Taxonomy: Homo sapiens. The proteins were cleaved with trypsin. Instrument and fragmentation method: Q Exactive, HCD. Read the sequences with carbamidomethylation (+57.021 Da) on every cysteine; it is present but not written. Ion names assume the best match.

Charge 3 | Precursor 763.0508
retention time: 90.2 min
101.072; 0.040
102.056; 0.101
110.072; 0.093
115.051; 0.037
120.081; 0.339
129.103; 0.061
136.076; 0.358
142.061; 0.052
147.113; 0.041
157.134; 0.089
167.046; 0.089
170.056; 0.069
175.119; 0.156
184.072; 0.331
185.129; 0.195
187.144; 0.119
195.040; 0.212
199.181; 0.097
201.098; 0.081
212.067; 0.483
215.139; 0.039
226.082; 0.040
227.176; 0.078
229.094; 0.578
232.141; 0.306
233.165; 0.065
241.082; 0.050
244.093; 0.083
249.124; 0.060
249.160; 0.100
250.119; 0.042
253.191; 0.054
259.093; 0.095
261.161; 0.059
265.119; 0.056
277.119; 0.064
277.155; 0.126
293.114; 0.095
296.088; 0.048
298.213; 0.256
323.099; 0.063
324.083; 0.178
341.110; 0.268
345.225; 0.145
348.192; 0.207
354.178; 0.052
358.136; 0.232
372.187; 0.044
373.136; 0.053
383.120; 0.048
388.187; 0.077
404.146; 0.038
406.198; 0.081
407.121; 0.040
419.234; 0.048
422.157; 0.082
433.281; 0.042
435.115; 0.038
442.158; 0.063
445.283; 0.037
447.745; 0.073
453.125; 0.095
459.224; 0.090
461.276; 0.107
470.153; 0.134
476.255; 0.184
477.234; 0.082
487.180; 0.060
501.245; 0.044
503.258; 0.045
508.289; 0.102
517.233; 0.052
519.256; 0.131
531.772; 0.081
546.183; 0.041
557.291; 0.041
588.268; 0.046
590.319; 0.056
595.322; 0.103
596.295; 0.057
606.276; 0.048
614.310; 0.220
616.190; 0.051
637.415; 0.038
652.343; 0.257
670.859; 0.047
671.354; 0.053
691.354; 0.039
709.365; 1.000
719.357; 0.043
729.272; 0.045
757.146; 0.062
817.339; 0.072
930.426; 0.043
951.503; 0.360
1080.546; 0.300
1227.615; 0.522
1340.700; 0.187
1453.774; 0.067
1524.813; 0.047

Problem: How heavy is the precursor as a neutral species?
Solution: 2286.131 Da. Working: subtract the proton mass 1.00728 from the m/z, then multiply by 3.

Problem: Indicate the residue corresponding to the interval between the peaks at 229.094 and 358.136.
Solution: The step is 129.042; glutamate (E) has residue mass 129.043 and matches it.

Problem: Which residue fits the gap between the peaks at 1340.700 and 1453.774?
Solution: Between the peaks lies a gap of 113.074, matching leucine or isoleucine (L/I), for which the residue mass is 113.084.

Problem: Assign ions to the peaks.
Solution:
- y1 +R, 175.119
- y2 +G, 232.141
- y3 +L, 345.225
- y4 +Y, 508.289
- y5 +S, 595.322
- y6 +G, 652.343
- y7 +G, 709.365
- y8 +K[GG], 951.503
- y8^2, 476.255
- y9 +E, 1080.546
- y10 +F, 1227.615
- y10^2, 614.310
- y11 +I, 1340.700
- y11^2, 670.859
- y12 +L, 1453.774
- y13 +A, 1524.813
- b2 +NN, 229.094
- b3 +E, 358.136
- b4 +E, 487.180
- y7-H2O, 691.354
- y9-H2O^2, 531.772
- b2-NH3, 212.067
- b3-NH3, 341.110
- b4-NH3, 470.153
- b7-NH3, 817.339
- b8-NH3, 930.426
- a2, 201.098
- internal GG, 115.051
- internal LA-CO, 157.134
- internal LA, 185.129
- internal LI-CO, 199.181
- internal NE-H2O, 226.082
- internal LI, 227.176
- internal IF-CO, 233.165
- internal EE-H2O, 241.082
- internal NE, 244.093
- internal FE-CO, 249.124
- internal YL-CO, 249.160
- internal EE, 259.093
- internal IF, 261.161
- internal EY-CO, 265.119
- internal FE, 277.119
- internal YL, 277.155
- internal EY, 293.114
- internal LAL, 298.213
- internal YLA, 348.192
- internal EK[GG]-H2O, 354.178
- internal EK[GG], 372.187
- internal NEE, 373.136
- internal EYL-H2O, 388.187
- internal EEY-H2O, 404.146
- internal EYL, 406.198
- internal EEY, 422.157
- internal ALIF, 445.283
- internal YLAL, 461.276
- internal EYLA, 477.234
- internal FEK[GG]-H2O, 501.245
- internal FEK[GG], 519.256
- imm E, 102.056
- imm F, 120.081
- imm Y, 136.076

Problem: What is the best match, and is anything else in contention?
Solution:
* NNEEYLALIFEK[GG]GGSYLGR, probability 0.99

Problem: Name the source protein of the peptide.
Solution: Sulfhydryl oxidase 1 (QSOX1, O00391), residues 183 to 201.

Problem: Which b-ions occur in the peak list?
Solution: b2, b3 and b4.

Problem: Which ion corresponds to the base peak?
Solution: At m/z 709.365: y7, corresponding to the last 7 residues (GGSYLGR), charge 1+.

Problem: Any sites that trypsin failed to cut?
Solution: No, none.